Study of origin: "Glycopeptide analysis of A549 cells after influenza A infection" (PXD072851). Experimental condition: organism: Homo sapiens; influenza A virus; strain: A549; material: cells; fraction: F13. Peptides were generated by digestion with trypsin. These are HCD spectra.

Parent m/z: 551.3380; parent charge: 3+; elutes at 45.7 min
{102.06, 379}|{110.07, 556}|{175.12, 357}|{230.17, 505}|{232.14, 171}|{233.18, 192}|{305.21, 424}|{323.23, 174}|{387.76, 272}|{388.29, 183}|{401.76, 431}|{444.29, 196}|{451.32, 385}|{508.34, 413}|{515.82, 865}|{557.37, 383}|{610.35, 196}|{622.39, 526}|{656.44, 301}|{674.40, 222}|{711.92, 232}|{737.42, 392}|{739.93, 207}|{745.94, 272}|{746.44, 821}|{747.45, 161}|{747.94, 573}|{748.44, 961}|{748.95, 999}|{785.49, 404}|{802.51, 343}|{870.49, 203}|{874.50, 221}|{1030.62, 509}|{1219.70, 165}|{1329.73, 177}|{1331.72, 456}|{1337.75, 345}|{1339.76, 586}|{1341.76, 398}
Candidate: (+304.21)-RLVEIDNGK(+304.21) - 99%
Mass error: +0.5 ppm; Bonds covered: 5 of 8; From protein: Prelamin-A/C (LMNA, P02545); Position in protein: 225-233; Observed mass: 1650.992 Da; Residues the ladder does not order: R1-E4
Fragment annotation:
m/z 102.06: immonium E
m/z 305.21: tag ion
m/z 401.76: b4^2
m/z 451.32: y1
m/z 508.34: y2
m/z 515.82: b6^2
m/z 557.37: b2-NH3
m/z 622.39: y3
m/z 656.44: b3-NH3
m/z 737.42: y4
m/z 785.49: b4-NH3
m/z 802.51: b4
m/z 1030.62: b6